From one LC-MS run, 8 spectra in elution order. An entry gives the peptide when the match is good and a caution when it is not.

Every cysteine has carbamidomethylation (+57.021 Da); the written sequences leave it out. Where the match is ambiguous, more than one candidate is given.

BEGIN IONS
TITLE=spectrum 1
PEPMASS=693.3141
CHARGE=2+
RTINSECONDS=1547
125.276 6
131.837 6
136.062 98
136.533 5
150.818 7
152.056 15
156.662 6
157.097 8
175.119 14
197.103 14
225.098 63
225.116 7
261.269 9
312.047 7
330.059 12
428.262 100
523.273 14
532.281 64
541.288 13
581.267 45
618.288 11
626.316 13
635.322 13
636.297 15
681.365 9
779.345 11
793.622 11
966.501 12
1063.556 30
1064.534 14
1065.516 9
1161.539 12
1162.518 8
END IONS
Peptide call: HSPPSTPSS(+79.97)PGVR
Reliability: leaning
Alternative assignments: HSPPSTPS(+79.97)SPGVR (doubtful)
Annotation, taking the likeliest candidate: 157.097 is internal GV, 175.119 is y1, 197.103 is a2, 225.098 is b2, 428.262 is y4, 532.281 is y11-98^2, 581.267 is y11^2, 681.365 is y7-98, 779.345 is y7, 966.501 is y10-98, 1063.556 is y11-98, 1161.539 is y11

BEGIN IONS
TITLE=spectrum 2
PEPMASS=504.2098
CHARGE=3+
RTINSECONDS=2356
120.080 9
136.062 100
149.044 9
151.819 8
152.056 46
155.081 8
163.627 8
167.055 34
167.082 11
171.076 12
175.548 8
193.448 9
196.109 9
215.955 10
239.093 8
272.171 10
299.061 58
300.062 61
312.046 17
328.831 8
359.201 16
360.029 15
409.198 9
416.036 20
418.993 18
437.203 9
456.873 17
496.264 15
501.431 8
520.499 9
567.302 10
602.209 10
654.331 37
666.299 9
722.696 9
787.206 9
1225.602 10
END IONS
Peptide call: TS(+79.97)PCSMISAHSPR
Reliability: leaning
Alternative assignments: T(+79.97)SPCSMISAHSPR (doubtful); TSPCS(+79.97)MISAHSPR (doubtful)
Annotation, taking the likeliest candidate: 171.076 is b2-98, 272.171 is y2, 359.201 is y3, 496.264 is y4, 567.302 is y5, 654.331 is y6

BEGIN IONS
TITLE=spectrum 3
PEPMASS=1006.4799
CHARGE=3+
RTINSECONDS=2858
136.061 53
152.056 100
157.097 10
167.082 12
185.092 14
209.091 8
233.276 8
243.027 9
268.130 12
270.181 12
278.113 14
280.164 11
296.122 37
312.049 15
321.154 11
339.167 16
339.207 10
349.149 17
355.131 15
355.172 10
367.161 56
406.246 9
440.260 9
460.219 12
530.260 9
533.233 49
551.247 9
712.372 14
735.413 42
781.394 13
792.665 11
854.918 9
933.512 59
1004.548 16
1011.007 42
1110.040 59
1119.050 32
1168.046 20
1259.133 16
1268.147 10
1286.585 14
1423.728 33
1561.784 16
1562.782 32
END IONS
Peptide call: EPSAPSIPTPAYQSS(+79.97)PAGGHAPTPPTPAPR picked at isotope +1
Reliability: doubtful
Alternative assignments: EPSAPSIPT(+79.97)PAYQSSPAGGHAPTPPTPAPR picked at isotope +1 (doubtful); EPSAPSIPTPAYQS(+79.97)SPAGGHAPTPPTPAPR picked at isotope +1 (doubtful)
Annotation, taking the likeliest candidate: 209.091 is b2-18, 296.122 is b3-18, 367.161 is b4-18, 440.260 is y4, 460.219 is internal PAYQ, 530.260 is internal PTPAY, 551.247 is b6-18, 712.372 is y15^2, 735.413 is y7, 933.512 is y9, 1004.548 is y10, 1119.050 is y23-98^2, 1168.046 is y23^2, 1423.728 is y15

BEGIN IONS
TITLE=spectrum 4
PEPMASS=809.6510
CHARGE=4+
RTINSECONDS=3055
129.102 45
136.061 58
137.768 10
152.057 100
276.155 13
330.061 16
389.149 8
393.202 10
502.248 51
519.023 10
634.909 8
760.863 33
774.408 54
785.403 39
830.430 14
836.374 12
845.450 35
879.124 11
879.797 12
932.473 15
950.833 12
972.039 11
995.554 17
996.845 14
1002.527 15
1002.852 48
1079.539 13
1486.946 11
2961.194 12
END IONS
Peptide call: MSSTIFS(+79.97)TGGKDPLSANHSLKPLPSVPEEK picked at isotope +1
Reliability: doubtful
Alternative assignments: MS(+79.97)STIFSTGGKDPLSANHSLKPLPSVPEEK picked at isotope +1 (doubtful); MSS(+79.97)TIFSTGGKDPLSANHSLKPLPSVPEEK picked at isotope +1 (doubtful); MSST(+79.97)IFSTGGKDPLSANHSLKPLPSVPEEK picked at isotope +1 (doubtful)
Annotation, taking the likeliest candidate: 129.102 is y1-18, 276.155 is y2, 389.149 is b4-18, 393.202 is y7^2, 502.248 is y4, 785.403 is y7, 972.039 is y18^2, 995.554 is y9, 1079.539 is b11-98

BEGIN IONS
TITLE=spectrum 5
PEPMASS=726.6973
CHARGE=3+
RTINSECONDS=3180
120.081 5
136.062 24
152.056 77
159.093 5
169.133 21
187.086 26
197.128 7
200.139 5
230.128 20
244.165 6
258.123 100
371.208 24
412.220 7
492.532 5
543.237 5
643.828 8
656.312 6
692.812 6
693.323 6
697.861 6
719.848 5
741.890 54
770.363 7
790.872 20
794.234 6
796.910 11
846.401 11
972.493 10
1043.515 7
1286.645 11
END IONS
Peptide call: AWIVQPVSGAVYDRPGAS(+79.97)PK
Reliability: fairly confident
Alternative assignments: nothing close
Elemental formula: C96H149N26O30P; Precursor error: +1.4 ppm
Annotation: 159.093 is imm(W), 169.133 is internal PV-28, 197.128 is internal PV, 230.128 is a2, 244.165 is y2, 258.123 is b2, 371.208 is b3, 412.220 is internal QPVS, 643.828 is y13-98^2, 692.812 is y13^2, 741.890 is y15-98^2, 790.872 is y15^2, 846.401 is y16-17^2, 972.493 is y9-98, 1286.645 is y13-98

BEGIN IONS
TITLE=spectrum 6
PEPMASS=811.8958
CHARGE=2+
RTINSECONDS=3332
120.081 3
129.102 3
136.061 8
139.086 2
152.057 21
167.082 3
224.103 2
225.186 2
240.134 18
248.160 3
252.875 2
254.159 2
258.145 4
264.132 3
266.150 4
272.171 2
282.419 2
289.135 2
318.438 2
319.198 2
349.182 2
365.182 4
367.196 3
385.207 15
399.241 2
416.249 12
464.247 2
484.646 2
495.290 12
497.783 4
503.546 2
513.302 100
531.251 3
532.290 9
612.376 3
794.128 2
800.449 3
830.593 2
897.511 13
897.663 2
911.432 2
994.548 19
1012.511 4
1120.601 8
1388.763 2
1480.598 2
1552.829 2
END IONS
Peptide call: GSLFGS(+79.97)PPTSVPPATK
Reliability: confident
Alternative assignments: nothing close
Elemental formula: C70H112N17O25P; Precursor error: +1.1 ppm
Annotation: 120.081 is imm(F), 129.102 is y1-18, 240.134 is b3-18, 248.160 is y2, 258.145 is b3, 266.150 is internal PPA, 319.198 is y3, 367.196 is internal PPAT, 385.207 is internal PTSV, 416.249 is y4, 495.290 is y5-18, 497.783 is y10^2, 513.302 is y5, 531.251 is b6-98, 532.290 is y11-98^2, 612.376 is y6, 800.449 is y8, 897.511 is y9, 994.548 is y10, 1012.511 is b11-98, 1120.601 is y12-98

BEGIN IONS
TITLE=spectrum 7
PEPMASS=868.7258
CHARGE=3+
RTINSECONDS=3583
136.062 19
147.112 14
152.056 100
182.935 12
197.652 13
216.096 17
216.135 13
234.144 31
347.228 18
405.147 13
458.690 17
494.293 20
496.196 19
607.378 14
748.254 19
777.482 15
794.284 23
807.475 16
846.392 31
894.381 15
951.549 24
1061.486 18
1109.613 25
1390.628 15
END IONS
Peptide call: SMAHS(+79.97)PGPVSQAS(+79.97)PGTSSAVLFLSK picked at isotope +1
Reliability: leaning
Alternative assignments: S(+79.97)MAHSPGPVSQAS(+79.97)PGTSSAVLFLSK picked at isotope +1 (doubtful); SMAHS(+79.97)PGPVS(+79.97)QASPGTSSAVLFLSK picked at isotope +1 (doubtful)
Annotation, taking the likeliest candidate: 147.112 is y1, 216.096 is internal SQ, 216.135 is y2-18, 234.144 is y2, 347.228 is y3, 494.293 is y4, 496.196 is b5-98, 607.378 is y5, 748.254 is b7, 777.482 is y7, 846.392 is b9-98, 951.549 is y9, 1061.486 is b11-98, 1109.613 is y11

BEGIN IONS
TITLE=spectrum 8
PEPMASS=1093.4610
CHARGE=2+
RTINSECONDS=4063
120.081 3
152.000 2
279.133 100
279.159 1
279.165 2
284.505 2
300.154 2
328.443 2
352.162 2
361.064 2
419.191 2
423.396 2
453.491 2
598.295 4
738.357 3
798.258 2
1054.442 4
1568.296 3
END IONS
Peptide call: LADFGSASM(+15.99)ASPANSFVGT(+79.97)PY
Reliability: doubtful
Alternative assignments: LADFGSASM(+15.99)ASPANS(+79.97)FVGTPY (doubtful); LADFGSASM(+15.99)AS(+79.97)PANSFVGTPY (doubtful)
Annotation, taking the likeliest candidate: 120.081 is imm(F), 279.133 is y2, 300.154 is b3, 419.191 is y4-98, 1054.442 is b11

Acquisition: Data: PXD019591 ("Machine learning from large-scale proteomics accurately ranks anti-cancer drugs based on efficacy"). The sample was taken from Homo sapiens. Sample conditions: material: cancer cell line. Protein digestion was performed with trypsin. Note that the data were acquired on Q Exactive Plus with HCD fragmentation.